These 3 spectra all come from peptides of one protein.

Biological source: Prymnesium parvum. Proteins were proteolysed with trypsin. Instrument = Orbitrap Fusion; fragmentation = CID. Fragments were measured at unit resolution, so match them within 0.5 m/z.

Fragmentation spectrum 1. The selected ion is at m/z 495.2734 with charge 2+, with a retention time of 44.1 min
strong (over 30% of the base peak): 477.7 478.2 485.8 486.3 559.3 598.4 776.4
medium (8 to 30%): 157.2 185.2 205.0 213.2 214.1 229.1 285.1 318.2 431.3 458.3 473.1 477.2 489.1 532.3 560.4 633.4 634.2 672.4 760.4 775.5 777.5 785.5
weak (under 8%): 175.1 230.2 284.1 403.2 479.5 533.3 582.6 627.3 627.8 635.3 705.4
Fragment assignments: 175.1 = y1 | 458.3 = y4 | 559.3 = y5 | 672.4 = y6 | 785.5 = y7 | 205.0 = b2 | 318.2 = b3 | 431.3 = b4 | 532.3 = b5 | 157.2 = y1-H2O | 403.2 = a4 | 486.3 = p-H2O^2 | 533.3 = b5 iso1 | 560.4 = y5 iso1
Peptide call: GM[+15.9949]ILTPVSR, high

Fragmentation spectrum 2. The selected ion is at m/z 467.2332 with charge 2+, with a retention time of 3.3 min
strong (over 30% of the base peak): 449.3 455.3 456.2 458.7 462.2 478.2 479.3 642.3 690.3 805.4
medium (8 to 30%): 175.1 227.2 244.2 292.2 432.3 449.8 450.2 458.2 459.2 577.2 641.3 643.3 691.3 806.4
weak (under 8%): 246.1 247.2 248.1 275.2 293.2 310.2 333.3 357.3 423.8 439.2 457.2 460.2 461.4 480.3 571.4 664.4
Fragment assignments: 175.1 = y1 | 246.1 = y2 | 333.3 = y3 | 462.2 = y4 | 577.2 = y5 | 690.3 = y6 | 805.4 = y7 | 244.2 = b2 | 357.3 = b3 | 227.2 = b2-NH3 | 458.7 = p-H2O^2 | 459.2 = p-NH3^2 | 691.3 = y6 iso1 | 806.4 = y7 iso1
Peptide call: KDIDESAR, high

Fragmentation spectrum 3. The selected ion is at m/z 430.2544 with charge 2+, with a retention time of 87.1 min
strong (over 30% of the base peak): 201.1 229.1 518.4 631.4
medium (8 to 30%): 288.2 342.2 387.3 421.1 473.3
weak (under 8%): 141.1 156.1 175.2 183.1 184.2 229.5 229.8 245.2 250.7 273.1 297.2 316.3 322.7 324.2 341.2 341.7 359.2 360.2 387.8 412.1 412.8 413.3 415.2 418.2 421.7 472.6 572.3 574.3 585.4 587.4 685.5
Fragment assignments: 175.2 = y1 | 288.2 = y2 | 387.3 = y3 | 518.4 = y4 | 631.4 = y5 | 316.3 = y5^2 | 229.1 = b2 | 342.2 = b3 | 473.3 = b4 | 572.3 = b5 | 685.5 = b6 | 324.2 = b3-H2O | 201.1 = a2 | 421.1 = p-H2O^2
Peptide call: DILMVIR, fairly high

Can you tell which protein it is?
ACT domain-containing protein (AB1Y20_003357, A0AB34JAN3).

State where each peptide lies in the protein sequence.
KDIDESAR (122-129), DILMVIR (164-170), GMILTPVSR (884-892).

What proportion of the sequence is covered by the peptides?
Coverage by residue: 24 of 971 (2%).